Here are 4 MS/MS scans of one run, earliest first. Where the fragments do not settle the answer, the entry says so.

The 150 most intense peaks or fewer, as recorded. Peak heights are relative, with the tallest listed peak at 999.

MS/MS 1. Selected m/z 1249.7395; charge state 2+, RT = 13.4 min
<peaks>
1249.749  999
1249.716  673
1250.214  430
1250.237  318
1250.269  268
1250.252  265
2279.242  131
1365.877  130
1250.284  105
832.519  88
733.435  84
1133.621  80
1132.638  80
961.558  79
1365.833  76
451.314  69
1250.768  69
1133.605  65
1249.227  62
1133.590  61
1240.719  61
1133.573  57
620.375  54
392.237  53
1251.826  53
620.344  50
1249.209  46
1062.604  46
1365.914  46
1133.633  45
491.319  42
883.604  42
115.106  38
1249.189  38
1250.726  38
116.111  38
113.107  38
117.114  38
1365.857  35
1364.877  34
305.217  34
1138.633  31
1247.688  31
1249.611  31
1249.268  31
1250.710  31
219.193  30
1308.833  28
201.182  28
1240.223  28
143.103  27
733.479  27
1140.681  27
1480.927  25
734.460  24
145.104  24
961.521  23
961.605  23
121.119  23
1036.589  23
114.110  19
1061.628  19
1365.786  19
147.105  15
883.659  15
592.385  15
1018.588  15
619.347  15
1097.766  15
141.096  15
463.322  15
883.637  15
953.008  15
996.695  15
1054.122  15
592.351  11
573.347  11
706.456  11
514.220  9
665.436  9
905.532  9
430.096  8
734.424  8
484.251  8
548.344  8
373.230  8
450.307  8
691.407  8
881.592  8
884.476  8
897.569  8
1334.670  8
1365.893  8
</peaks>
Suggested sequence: (+304.21)-SVEIVEGN(+0.98)GGPGTIK(+304.21)K(+304.21) (good)
Explained intensity: 19%
What each peak is:
ion	m/z
reporter ion	113.107
reporter ion	114.110
reporter ion	115.106
reporter ion	116.111
reporter ion	117.114
reporter ion	121.119
b1	392.237
y1	451.314
a2	463.322
b2	491.319
a3	592.351
b3	620.344
b4	733.435
b5	832.519
y2	883.604
b6	961.558
y3	996.695
b7	1018.588
y15 2+	1054.122
y4	1097.766
b8	1133.605
precursor-H2O 2+	1240.719
y6	1251.826
y7	1308.833
y8	1365.877
y9	1480.927

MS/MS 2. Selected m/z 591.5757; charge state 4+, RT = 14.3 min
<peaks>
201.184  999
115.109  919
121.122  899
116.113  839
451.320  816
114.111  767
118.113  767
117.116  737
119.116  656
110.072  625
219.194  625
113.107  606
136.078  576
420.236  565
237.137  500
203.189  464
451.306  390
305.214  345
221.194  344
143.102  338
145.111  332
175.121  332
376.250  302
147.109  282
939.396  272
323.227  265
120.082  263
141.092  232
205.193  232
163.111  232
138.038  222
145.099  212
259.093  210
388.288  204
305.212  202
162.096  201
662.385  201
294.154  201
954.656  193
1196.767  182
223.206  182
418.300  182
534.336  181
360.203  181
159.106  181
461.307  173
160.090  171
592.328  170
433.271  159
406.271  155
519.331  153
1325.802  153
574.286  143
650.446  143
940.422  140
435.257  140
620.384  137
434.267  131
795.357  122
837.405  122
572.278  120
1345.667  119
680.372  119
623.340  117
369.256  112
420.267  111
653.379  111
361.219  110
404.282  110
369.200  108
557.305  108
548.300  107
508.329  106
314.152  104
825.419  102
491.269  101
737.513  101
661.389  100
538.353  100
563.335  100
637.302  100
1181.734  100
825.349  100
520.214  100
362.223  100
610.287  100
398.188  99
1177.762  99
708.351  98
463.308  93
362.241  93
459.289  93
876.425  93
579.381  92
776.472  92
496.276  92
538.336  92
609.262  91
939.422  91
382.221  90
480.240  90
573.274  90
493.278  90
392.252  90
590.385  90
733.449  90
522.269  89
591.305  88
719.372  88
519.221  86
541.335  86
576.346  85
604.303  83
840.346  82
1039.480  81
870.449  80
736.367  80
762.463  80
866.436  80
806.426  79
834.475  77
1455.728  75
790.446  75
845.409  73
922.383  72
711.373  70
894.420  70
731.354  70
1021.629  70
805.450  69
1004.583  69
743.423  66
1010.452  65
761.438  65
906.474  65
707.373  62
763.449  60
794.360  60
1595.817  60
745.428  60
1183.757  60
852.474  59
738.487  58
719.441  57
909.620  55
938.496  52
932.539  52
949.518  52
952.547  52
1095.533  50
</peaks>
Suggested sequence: VHGWETDNVEEIAK(+304.21)K(+304.21) (firm)
Explained intensity: 34%; From protein: Adenosine kinase (Ahy_A02g005504, A0A445E7D6); Protein's organism: Arachis hypogaea
What each peak is:
ion	m/z
imm. H	110.072
reporter ion	113.107
reporter ion	114.111
reporter ion	115.109
reporter ion	116.113
reporter ion	117.116
reporter ion	118.113
reporter ion	119.116
reporter ion	121.122
b2	237.137
b3	294.154
tag ion	305.212
y1	451.320
b4	480.240
b7	825.349
b8-NH3	922.383
b8	939.396
y3	954.656
y5	1196.767
y6	1325.802

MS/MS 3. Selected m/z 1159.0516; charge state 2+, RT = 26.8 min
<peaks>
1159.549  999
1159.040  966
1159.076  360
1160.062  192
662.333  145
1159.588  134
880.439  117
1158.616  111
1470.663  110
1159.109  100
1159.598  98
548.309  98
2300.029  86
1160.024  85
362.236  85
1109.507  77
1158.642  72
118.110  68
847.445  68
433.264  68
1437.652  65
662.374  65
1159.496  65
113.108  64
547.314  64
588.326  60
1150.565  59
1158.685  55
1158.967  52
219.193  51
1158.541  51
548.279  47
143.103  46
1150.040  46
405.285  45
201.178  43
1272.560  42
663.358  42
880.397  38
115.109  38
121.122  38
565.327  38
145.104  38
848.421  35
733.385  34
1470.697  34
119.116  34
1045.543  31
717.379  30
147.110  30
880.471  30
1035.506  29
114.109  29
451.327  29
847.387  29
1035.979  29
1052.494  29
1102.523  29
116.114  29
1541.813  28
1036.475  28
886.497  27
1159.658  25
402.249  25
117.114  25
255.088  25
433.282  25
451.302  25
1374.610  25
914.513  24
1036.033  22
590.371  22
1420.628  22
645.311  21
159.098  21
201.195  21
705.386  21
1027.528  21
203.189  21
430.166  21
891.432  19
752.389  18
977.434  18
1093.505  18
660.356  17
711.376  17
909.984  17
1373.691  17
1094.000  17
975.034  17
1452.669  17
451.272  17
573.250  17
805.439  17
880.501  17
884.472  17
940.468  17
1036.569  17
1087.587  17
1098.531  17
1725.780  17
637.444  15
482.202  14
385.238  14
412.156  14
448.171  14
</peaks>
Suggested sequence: (+304.21)-GANN(+0.98)ANPTYGGDYEWNRL (fair) or (+304.21)-GAN(+0.98)NANPTYGGDYEWNRL (speculative)
The fragments leave the site open.
What each peak is, taking the likeliest candidate:
ion	m/z
reporter ion	113.108
reporter ion	114.109
reporter ion	115.109
reporter ion	116.114
reporter ion	117.114
reporter ion	118.110
reporter ion	119.116
reporter ion	121.122
b1	362.236
y3	402.249
a2	405.285
b2	433.264
b3	547.314
y4	588.326
b4-NH3	645.311
b4	662.333
a5	705.386
y5	717.379
b5	733.385
y6	880.439
y7-H2O	977.434
b8-H2O	1027.528
b8	1045.543
y8	1052.494
b17 2+	1093.505
b17 2+ 13C	1094.000
y9	1109.507
precursor-H2O 2+	1150.040
y10	1272.560
b12-NH3	1420.628
b12	1437.652
y12-H2O	1452.669
y12	1470.663

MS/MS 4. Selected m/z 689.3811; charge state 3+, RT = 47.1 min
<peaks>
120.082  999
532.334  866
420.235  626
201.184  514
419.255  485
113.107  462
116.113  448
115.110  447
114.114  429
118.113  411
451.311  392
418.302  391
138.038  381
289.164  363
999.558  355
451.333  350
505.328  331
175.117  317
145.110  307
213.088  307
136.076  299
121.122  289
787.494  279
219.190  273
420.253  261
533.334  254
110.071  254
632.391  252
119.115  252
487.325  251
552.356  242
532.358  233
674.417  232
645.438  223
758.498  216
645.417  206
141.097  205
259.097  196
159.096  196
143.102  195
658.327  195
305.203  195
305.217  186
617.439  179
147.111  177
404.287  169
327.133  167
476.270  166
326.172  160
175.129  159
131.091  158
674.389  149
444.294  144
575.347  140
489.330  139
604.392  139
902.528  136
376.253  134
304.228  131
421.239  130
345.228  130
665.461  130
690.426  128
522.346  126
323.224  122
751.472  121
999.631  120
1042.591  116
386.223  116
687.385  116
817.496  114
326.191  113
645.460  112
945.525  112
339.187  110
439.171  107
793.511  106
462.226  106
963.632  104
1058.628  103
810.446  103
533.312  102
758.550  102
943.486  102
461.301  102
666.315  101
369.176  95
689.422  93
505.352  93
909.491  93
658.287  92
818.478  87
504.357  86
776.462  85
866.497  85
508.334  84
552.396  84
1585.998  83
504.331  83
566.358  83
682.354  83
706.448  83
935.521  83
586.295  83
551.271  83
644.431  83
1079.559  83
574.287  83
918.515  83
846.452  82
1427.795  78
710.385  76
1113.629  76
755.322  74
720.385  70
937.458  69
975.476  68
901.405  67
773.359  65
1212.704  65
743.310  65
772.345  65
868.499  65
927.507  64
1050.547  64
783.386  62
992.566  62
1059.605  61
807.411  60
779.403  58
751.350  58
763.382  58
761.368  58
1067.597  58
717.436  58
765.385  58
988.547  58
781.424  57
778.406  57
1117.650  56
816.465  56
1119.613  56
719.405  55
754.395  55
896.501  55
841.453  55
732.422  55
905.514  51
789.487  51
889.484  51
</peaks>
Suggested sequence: (+304.21)-ISVFN(+0.98)SNPDIVMVGLR (good)
Explained intensity: 24%
What each peak is:
ion	m/z
reporter ion	113.107
reporter ion	114.114
reporter ion	115.110
reporter ion	116.113
reporter ion	118.113
reporter ion	119.115
reporter ion	121.122
y1	175.117
y3	345.228
b1	418.302
y4	444.294
b2-H2O	487.325
b2	505.328
b3	604.392
y12 2+	658.327
y6	674.389
b4	751.472
y7	787.494
b5	866.497
y8	902.528
b6-H2O	935.521
y9	999.558
b7-NH3	1050.547
y10	1113.629

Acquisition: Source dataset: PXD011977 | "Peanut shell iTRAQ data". Organism: Arachis hypogaea. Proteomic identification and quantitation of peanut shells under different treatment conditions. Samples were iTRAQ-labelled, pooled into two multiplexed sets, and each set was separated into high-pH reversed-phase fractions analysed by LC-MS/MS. enzyme=trypsin. Data were collected on TripleTOF 5600.